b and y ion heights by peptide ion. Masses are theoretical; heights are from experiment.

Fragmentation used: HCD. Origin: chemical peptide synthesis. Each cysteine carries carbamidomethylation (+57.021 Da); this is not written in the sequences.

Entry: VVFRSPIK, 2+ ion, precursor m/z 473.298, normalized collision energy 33
(147.1128 71)(y1)  (199.1441 22)(b2)
(260.1969 7)(y2)  (295.1765 8)(b5^2)
(343.7029 6)(b6^2)  (357.2496 4)(y3)
(374.2292 3)(y6^2)  (423.7634 16)(y7^2)
(444.2816 5)(y4)  (502.3136 8)(b4)
(589.3456 31)(b5)  (600.3828 8)(y5)
(686.3984 6)(b6)  (747.4512 100)(y6)
(799.4825 51)(b7)  (846.5196 35)(y7)

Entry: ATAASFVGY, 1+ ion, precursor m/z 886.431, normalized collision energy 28
(173.0921 10)(b2)  (182.0812 8)(y1)
(239.1026 15)(y2)  (244.1292 27)(b3)
(315.1663 52)(b4)  (338.1711 31)(y3)
(402.1983 40)(b5)  (485.2395 27)(y4)
(549.2667 100)(b6)  (572.2715 12)(y5)
(643.3086 6)(y6)  (648.3351 56)(b7)
(705.3566 17)(b8)  (714.3457 4)(y7)

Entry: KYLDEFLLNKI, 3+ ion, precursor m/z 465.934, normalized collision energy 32
(132.1019 13)(y1)  (244.1656 3)(y4^2)
(260.1969 61)(y2)  (292.1656 6)(b2)
(300.7076 6)(y5^2)  (374.2398 66)(y3)
(405.2496 16)(b3)  (487.3239 100)(y4)
(520.2766 34)(b4)  (600.4079 40)(y5)
(649.3192 73)(b5)  (747.4763 2)(y6)
(796.3876 58)(b6)  (909.4716 11)(b7)

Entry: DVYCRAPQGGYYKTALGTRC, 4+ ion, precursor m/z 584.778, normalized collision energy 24
(179.0485 2)(y1)  (215.1026 11)(b2)
(378.1660 1)(b3)  (493.2188 3)(y4)
(524.5927 4)(y14^3)  (600.3054 6)(y16^3)
(606.3028 2)(y5)  (616.8082 1)(y10^2)
(645.3190 2)(y11^2)  (653.6490 24)(y17^3)
(673.8297 11)(y12^2)  (677.3399 2)(y6)
(708.0034 100)(y18^3)  (737.8590 2)(y13^2)
(765.3348 2)(b6)  (778.3876 3)(y7)
(786.3854 3)(y14^2)

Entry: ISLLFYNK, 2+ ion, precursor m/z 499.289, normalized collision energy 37
(147.1128 14)(y1)  (201.1234 59)(b2)
(261.1557 100)(y2)  (314.2074 48)(b3)
(424.2191 68)(y3)  (571.2875 49)(y4)
(684.3715 23)(y5)  (797.4556 11)(y6)
(884.4876 19)(y7)

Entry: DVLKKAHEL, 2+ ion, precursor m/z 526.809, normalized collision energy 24
(215.1026 32)(b2)  (261.1445 9)(y2)
(328.1867 12)(b3)  (396.7400 14)(b7^2)
(398.2034 10)(y3)  (419.7609 71)(y7^2)
(461.2613 100)(b8^2)  (469.2405 4)(y4)
(469.2951 35)(y8^2)  (584.3766 6)(b5)
(597.3355 24)(y5)  (655.4138 9)(b6)
(725.4304 41)(y6)  (792.4727 29)(b7)
(838.5145 28)(y7)

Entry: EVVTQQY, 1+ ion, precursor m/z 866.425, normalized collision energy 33
(182.0812 31)(y1)  (229.1183 100)(b2)
(310.1397 59)(y2)  (328.1867 43)(b3)
(429.2344 27)(b4)  (438.1983 6)(y3)
(557.2930 10)(b5)  (685.3515 8)(b6)

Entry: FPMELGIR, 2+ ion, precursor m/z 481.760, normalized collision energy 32
(175.1190 4)(y1)  (245.1284 9)(b2)
(345.2245 9)(y3)  (359.6995 1)(y6^2)
(408.2258 100)(y7^2)  (458.3085 17)(y4)
(505.2115 2)(b4)  (587.3511 38)(y5)
(718.3916 62)(y6)  (815.4444 24)(y7)

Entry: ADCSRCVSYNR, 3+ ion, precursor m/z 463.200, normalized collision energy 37
(175.1190 29)(y1)  (187.0713 17)(b2)
(289.1619 11)(y2)  (347.1020 2)(b3)
(452.2252 21)(y3)  (477.7323 8)(y7^2)
(521.2484 44)(y8^2)  (539.2573 67)(y4)
(590.2351 6)(b5)  (601.2637 100)(y9^2)
(638.3256 17)(y5)  (658.7772 61)(y10^2)
(798.3563 21)(y6)

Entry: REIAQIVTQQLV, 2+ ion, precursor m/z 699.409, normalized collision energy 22
(118.0863 1)(y1)  (231.1703 16)(y2)
(356.2110 1)(b6^2)  (359.2289 12)(y3)
(399.2350 4)(b3)  (405.7452 6)(b7^2)
(456.2691 6)(b8^2)  (470.2722 5)(b4)
(487.2875 5)(y4)  (520.2984 9)(b9^2)
(584.3276 100)(b10^2)  (588.3351 15)(y5)
(598.3307 11)(b5)  (640.8697 76)(b11^2)
(687.4036 6)(y6)  (711.4148 19)(b6)
(800.4876 2)(y7)  (810.4832 39)(b7)
(911.5309 11)(b8)  (928.5462 1)(y8)
(1039.5895 12)(b9)  (1167.6481 15)(b10)

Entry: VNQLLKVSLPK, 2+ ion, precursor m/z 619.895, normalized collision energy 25
(147.1128 6)(y1)  (214.1186 15)(b2)
(244.1656 100)(y2)  (342.1772 29)(b3)
(357.2496 9)(y3)  (444.2816 16)(y4)
(455.2613 18)(b4)  (513.3395 35)(y9^2)
(543.3501 21)(y5)  (568.3453 18)(b5)
(570.3610 54)(y10^2)  (671.4450 27)(y6)
(696.4403 4)(b6)  (784.5291 39)(y7)
(795.5087 15)(b7)  (882.5407 10)(b8)
(897.6132 31)(y8)  (995.6248 33)(b9)
(1025.6718 16)(y9)

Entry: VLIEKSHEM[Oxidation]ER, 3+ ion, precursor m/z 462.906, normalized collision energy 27
(175.1190 3)(y1)  (213.1598 15)(b2)
(359.1529 1)(y5^2)  (402.6689 2)(y6^2)
(451.1969 2)(y3)  (466.7164 12)(y7^2)
(531.2377 24)(y8^2)  (580.2396 3)(y4)
(587.7797 100)(y9^2)  (644.3217 33)(y10^2)
(717.2985 4)(y5)  (804.3305 7)(y6)
(932.4254 3)(y7)

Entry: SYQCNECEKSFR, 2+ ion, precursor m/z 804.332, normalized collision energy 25
(175.1190 11)(y1)  (251.1026 17)(b2)
(322.1874 11)(y2)  (379.1612 16)(b3)
(409.2194 37)(y3)  (535.2402 2)(y8^2)
(537.3143 21)(y4)  (539.1918 8)(b4)
(615.2555 27)(y9^2)  (653.2348 3)(b5)
(666.3569 11)(y5)  (679.2848 100)(y10^2)
(760.8165 23)(y11^2)  (782.2774 9)(b6)
(826.3876 27)(y6)  (942.3080 2)(b7)
(955.4302 15)(y7)  (1069.4731 28)(y8)
(1071.3506 5)(b8)  (1199.4456 4)(b9)
(1229.5038 49)(y9)  (1286.4777 4)(b10)
(1357.5624 13)(y10)  (1433.5460 4)(b11)